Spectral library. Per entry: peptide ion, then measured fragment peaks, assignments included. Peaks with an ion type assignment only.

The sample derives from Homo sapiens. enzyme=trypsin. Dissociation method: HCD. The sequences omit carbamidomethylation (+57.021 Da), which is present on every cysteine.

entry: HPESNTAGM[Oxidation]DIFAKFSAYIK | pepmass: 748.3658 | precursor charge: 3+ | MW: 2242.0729
# Peak m/z, rel_int, ion
110.072, 74, imm(H)
120.081, 36, imm(F)
129.102, 69, y1-H2O
130.086, 34, y1-NH3
136.076, 34, imm(Y)
147.113, 62, y1
235.119, 100, b2
260.197, 34, y2
320.092, 26, int(GM[Oxidation]D)
346.151, 37, b3-H2O
528.707, 17, b10^2
537.803, 22, y9^2
581.330, 27, y5
594.346, 28, y10^2
666.287, 17, b6
702.678, 33, y19^3
703.013, 50, y19^3 isotope
719.311, 17, b7-H2O
727.033, 38, p-CH4SO^3
727.366, 55, p-CH4SO^3 isotope
728.398, 65, y6
737.320, 36, b7
742.361, 70, p-H2O^3
794.343, 29, b8
856.493, 41, y7
927.533, 60, y8
1038.396, 25, b10-H2O
1053.518, 30, y19^2
1056.403, 48, b10
1074.599, 82, y9
1169.487, 19, b11
//
How sure: 99%

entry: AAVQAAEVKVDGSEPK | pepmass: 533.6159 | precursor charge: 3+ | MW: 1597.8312
# Peak m/z, rel_int, ion
115.087, 37, a2
129.102, 66, y1-H2O
143.081, 41, b2
147.113, 19, y1
201.086, 16, int(AE)
226.154, 28, y2-H2O
228.134, 31, int(VQ)
228.170, 9, int(VK)
242.149, 12, b3
244.165, 100, y2
272.123, 18, int(AAE)
299.171, 11, int(AVQ)
355.198, 9, y3-H2O
430.231, 11, y8^2
479.763, 19, y9^2
517.261, 41, y5
535.278, 13, y10-H2O^2
579.804, 13, y11^2
615.322, 46, y12^2
632.287, 31, y6
670.341, 18, y13-H2O^2
670.841, 52, y13-NH3^2
679.351, 18, y13^2
728.883, 15, y14^2
731.356, 56, y7
859.452, 32, y8
958.519, 22, y9
1158.604, 12, y11
//
How sure: 99%